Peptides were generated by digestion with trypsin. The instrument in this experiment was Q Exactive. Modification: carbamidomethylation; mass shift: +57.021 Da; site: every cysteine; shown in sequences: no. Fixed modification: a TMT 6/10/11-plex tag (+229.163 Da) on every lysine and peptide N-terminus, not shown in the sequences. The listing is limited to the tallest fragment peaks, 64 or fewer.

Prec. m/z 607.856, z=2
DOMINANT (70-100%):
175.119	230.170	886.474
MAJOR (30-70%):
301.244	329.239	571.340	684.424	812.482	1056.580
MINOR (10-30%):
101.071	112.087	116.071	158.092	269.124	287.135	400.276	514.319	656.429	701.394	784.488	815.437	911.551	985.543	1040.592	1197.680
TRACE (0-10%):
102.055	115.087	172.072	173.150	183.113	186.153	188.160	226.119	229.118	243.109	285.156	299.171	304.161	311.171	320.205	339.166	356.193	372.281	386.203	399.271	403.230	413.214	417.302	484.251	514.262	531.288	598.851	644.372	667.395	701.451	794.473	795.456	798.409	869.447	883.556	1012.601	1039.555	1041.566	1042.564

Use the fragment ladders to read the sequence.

For the precursor at m/z 607.856 in charge state 2+, the neutral mass is 1213.697 Da.

y ladder, starting at 19.018 for water plus a proton, read from the C-terminus:
y1 175.119: +156.101 = R
y2 304.161: +129.042 = E
y3 403.230: +99.069 = V
y4 531.288: +128.058 = Q
y5 644.372: +113.084 = L/I
y6 701.394: +57.022 = G
y7 815.437: +114.043 = N
y8 886.474: +71.037 = A
The last y ion falls 328.23 short of MH+, which corresponds to V with the terminal +229.16

b ladder as read from the N-terminus, with a proton (1.007) as the base:
b1 329.239: +328.232 = V with the terminal +229.16
b2 400.276: +71.037 = A
b3 514.319: +114.043 = N
b4 571.340: +57.021 = G
b5 684.424: +113.084 = L/I
b6 812.482: +128.058 = Q
b7 911.551: +99.069 = V
b8 1040.592: +129.041 = E
Delta mass, final b ion to full peptide (MH+ minus water): 156.10 = R

Spectrum assigned to VANGLQVER (calc. 1213.698 Da). These steps cannot tell L from I.

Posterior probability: 99%
Matched peaks: 101.071 is immonium Q, 102.055 is immonium E, 112.087 is immonium R-NH3, 158.092 is y1-NH3, 172.072 is int(NG), 175.119 is y1, 229.118 is int(VE), 230.170 is cleaved tag, 243.109 is int(ANG), 285.156 is int(NGL), 287.135 is y2-NH3, 299.171 is int(GLQ), 301.244 is a1, 304.161 is y2, 329.239 is b1, 356.193 is int(ANGL), 372.281 is a2, 386.203 is y3-NH3, 400.276 is b2, 403.230 is y3, 413.214 is int(NGLQ), 514.262 is y4-NH3, 514.319 is b3, 531.288 is y4, 571.340 is b4, 598.851 is precursor-H2O 2+, 644.372 is y5, 656.429 is a5, 667.395 is b5-NH3, 684.424 is b5, 701.394 is y6, 784.488 is a6, 794.473 is b6-H2O, 795.456 is b6-NH3, 798.409 is y7-NH3, 812.482 is b6, 815.437 is y7, 869.447 is y8-NH3, 883.556 is a7, 886.474 is y8, 911.551 is b7, 1012.601 is a8, 1040.592 is b8